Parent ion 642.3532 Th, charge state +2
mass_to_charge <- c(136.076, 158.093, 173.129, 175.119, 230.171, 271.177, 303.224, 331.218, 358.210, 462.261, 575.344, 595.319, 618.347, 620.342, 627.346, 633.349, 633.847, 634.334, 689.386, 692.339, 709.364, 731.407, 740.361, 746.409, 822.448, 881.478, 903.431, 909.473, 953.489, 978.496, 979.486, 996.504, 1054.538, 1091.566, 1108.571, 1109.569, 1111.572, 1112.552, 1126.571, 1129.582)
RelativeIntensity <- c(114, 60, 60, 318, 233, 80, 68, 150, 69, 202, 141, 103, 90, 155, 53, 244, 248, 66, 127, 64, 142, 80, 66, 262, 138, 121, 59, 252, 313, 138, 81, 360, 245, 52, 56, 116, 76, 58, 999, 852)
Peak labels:
- 136.076: imm Y
- 158.093: y1-NH3
- 175.119: y1
- 230.171: tag ion
- 271.177: y2-NH3
- 303.224: a1
- 331.218: b1
- 358.210: y3-NH3
- 462.261: b2
- 575.344: b3
- 595.319: y5
- 633.349: parent-H2O 2+
- 633.847: parent-NH3 2+
- 689.386: b4
- 692.339: y6-NH3
- 709.364: y6
- 746.409: b5
- 822.448: y7
- 881.478: a6
- 909.473: b6
- 953.489: y8
- 978.496: b7-H2O
- 979.486: b7-NH3
- 996.504: b7
Shortlist:
#1 (+229.16)-TMINGYSIR [confident]
Molecular formula: C53[13C]4H95N14[15N]O16S
Monoisotopic mass: 1282.6906 Da
Mass error: +0.9 ppm
Explained intensity: 57%
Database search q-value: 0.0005
Measured neutral mass: 1282.692 Da

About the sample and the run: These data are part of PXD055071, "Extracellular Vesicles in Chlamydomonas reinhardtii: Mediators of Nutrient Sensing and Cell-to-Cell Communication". Organism: Chlamydomonas reinhardtii. Conditions of this sample: material: extracellular vesicles from culture medium. Digestion: trypsin. Measured on Orbitrap Fusion (HCD).